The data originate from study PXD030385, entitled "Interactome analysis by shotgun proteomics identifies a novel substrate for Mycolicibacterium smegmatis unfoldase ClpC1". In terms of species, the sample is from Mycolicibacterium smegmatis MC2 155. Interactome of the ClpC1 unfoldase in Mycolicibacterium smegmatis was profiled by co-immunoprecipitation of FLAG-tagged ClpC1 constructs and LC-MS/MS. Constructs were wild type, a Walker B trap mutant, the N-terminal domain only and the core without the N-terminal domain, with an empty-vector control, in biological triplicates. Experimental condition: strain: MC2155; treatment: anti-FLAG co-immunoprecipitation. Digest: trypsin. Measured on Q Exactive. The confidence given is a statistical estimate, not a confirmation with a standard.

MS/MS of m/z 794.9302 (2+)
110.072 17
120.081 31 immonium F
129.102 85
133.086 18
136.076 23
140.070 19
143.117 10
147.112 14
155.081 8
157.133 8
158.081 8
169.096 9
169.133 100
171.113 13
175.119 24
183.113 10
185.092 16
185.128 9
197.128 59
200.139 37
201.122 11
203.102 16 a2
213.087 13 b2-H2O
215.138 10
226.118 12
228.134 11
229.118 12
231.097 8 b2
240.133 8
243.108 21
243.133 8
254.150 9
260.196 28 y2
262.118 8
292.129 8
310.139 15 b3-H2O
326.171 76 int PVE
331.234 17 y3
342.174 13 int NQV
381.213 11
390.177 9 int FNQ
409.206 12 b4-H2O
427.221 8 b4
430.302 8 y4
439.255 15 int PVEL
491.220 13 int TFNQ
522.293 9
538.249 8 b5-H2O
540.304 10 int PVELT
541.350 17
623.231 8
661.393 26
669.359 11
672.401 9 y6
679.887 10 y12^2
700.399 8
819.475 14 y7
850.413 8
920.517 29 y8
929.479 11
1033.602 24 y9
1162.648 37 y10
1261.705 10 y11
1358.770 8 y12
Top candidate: ETPVELTFNQVAKI, high
Mods: none
Calculated mass: 1587.8508 Da
Bond coverage: 10 of 13
Protein: Transcription termination/antitermination protein NusG (nusG, A0QS44)
Observed mass: 1587.846 Da